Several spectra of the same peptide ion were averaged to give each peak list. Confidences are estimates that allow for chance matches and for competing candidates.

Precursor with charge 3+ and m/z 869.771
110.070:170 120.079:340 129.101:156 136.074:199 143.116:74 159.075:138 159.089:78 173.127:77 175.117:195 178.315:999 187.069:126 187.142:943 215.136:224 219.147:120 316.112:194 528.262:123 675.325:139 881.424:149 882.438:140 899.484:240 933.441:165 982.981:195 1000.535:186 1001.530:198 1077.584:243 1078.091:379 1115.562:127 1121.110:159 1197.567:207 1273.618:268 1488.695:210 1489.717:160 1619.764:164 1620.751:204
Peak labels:
175.117 → y1 +R
899.484 → y7
1000.535 → y8 +T
1115.562 → y9 +D
1273.618 → y11 +GT
1488.695 → y13 +SQ
1619.764 → y14 +M
933.441 → y16++ +FV
982.981 → y17++ +V
215.136 → b2 +TL
882.438 → y7-NH3
187.142 → a2
159.075 → internal GT
187.069 → internal N[Deamidated]A
316.112 → internal N[Deamidated]AE
120.079 → immonium F
1001.530 → y8 isotope
1489.717 → y13 isotope
1620.751 → y14 isotope
Sequence: TLN[Deamidated]AEIVFVMSQGTDTPEQLKER (0.90)
Modified residues: deamidation on N3
Molecular formula: C112H183N29O40S
Theoretical neutral mass: 2606.2898 Da
Matched intensity: 57%
Bonds covered: 10 of 22
Protein: Phosphate acetyltransferase (pta, P0A9M8)

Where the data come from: Organism: Escherichia coli. Dissociation method: HCD.